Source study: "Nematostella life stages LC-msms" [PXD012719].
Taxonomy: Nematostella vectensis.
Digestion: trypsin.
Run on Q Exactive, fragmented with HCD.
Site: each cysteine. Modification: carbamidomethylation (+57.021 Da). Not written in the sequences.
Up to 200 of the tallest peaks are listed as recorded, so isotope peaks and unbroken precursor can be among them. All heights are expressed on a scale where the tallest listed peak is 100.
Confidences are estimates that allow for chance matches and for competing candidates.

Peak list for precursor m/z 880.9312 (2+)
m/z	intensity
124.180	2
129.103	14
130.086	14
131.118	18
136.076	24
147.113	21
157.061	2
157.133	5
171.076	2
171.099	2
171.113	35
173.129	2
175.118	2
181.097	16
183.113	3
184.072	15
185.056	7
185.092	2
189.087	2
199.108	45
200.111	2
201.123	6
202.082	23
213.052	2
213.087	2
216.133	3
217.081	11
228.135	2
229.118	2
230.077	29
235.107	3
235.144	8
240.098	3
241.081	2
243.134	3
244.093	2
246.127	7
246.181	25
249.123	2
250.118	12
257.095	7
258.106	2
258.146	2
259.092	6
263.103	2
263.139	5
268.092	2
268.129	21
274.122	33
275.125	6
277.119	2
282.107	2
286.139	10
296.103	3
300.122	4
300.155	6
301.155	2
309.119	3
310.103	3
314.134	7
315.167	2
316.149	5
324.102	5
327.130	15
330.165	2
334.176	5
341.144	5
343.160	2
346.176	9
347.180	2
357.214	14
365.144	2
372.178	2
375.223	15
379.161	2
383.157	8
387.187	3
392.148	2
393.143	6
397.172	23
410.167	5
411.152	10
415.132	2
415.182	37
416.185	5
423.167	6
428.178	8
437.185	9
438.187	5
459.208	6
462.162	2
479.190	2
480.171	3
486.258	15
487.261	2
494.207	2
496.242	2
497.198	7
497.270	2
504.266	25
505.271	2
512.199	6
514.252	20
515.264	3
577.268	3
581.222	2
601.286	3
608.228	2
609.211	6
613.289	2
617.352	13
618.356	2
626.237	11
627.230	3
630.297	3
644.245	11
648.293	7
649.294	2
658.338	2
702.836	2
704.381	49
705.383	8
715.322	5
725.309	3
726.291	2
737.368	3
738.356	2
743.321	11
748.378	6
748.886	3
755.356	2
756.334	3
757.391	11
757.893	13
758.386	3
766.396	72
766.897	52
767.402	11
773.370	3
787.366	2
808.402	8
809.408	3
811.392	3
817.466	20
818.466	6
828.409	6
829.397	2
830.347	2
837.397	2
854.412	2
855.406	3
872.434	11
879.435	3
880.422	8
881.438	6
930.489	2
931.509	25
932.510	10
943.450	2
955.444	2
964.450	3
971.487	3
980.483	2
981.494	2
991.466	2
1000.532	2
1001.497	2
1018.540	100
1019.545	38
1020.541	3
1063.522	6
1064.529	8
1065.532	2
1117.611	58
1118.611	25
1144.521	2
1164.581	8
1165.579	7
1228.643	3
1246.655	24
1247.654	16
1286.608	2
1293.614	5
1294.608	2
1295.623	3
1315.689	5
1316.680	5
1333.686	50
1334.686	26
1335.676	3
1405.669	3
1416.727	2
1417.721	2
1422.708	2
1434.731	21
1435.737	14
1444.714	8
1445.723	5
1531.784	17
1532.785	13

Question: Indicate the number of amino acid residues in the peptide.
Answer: 16 amino acid residues.

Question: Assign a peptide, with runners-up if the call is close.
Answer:
1. NDPTSEVSNLSLEEVK: very high

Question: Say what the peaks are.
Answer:
| m/z | ion |
|---|---|
| 147.113 | y1 |
| 246.181 | y2 |
| 375.223 | y3 |
| 504.266 | y4 |
| 617.352 | y5 |
| 704.381 | y6 |
| 817.466 | y7 |
| 931.509 | y8 |
| 1018.540 | y9 |
| 1117.611 | y10 |
| 1246.655 | y11 |
| 1333.686 | y12 |
| 1434.731 | y13 |
| 1531.784 | y14 |
| 766.396 | y14++ |
| 230.077 | b2 |
| 327.130 | b3 |
| 428.178 | b4 |
| 743.321 | b7 |
| 830.347 | b8 |
| 1144.521 | b11 |
| 129.103 | y1-H2O |
| 130.086 | y1-NH3 |
| 357.214 | y3-H2O |
| 486.258 | y4-H2O |
| 1000.532 | y9-H2O |
| 1228.643 | y11-H2O |
| 658.338 | y12-H2O++ |
| 1416.727 | y13-H2O |
| 757.391 | y14-H2O++ |
| 213.052 | b2-NH3 |
| 309.119 | b3-H2O |
| 310.103 | b3-NH3 |
| 410.167 | b4-H2O |
| 411.152 | b4-NH3 |
| 497.198 | b5-H2O |
| 626.237 | b6-H2O |
| 627.230 | b6-NH3 |
| 725.309 | b7-H2O |
| 726.291 | b7-NH3 |
| 202.082 | a2 |
| 715.322 | a7 |
| 171.076 | int(TS-H2O) |
| 171.113 | int(PT-CO) |
| 173.129 | int(LS-CO) |
| 181.097 | int(PT-H2O) |
| 183.113 | int(LS-H2O) |
| 185.092 | int(DP-CO) |
| 189.087 | int(TS) |
| 199.108 | int(PT) |
| 201.123 | int(LS) |
| 213.087 | int(DP) |
| 217.081 | int(SE) |
| 228.135 | int(NL) |
| 229.118 | int(EV) |
| 241.081 | int(EE-H2O) |
| 243.134 | int(LE) |
| 259.092 | int(EE) |
| 268.129 | int(PTS-H2O) |
| 286.139 | int(PTS) |
| 314.134 | int(DPT) |
| 315.167 | int(SNL) |
| 316.149 | int(SEV) |
| 330.165 | int(SLE) |
| 372.178 | int(LEE) |
| 415.182 | int(PTSE) |
| 459.208 | int(SLEE) |
| 514.252 | int(PTSEV) |
| 601.286 | int(PTSEVS) |
| 200.111 | int(PT) M+1 |
| 416.185 | int(PTSE) M+1 |
| 487.261 | y4-H2O M+1 |
| 505.271 | y4 M+1 |
| 618.356 | y5 M+1 |
| 705.383 | y6 M+1 |
| 757.893 | y14-H2O++ M+1 |
| 766.897 | y14++ M+1 |
| 767.402 | y14++ M+2 |
| 818.466 | y7 M+1 |
| 932.510 | y8 M+1 |
| 1019.545 | y9 M+1 |
| 1020.541 | y9 M+2 |
| 1118.611 | y10 M+1 |
| 1247.654 | y11 M+1 |
| 1334.686 | y12 M+1 |
| 1417.721 | y13-H2O M+1 |
| 1435.737 | y13 M+1 |
| 1532.785 | y14 M+1 |

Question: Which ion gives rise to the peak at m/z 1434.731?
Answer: The signal at m/z 1434.731 is annotated y13: the last 13 residues (TSEVSNLSLEEVK), charge 1+.

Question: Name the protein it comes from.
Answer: pyridoxal 5'-phosphate synthase (glutamine hydrolyzing) (NEMVEDRAFT_v1g194582, A7SXL5), residues 11 to 26.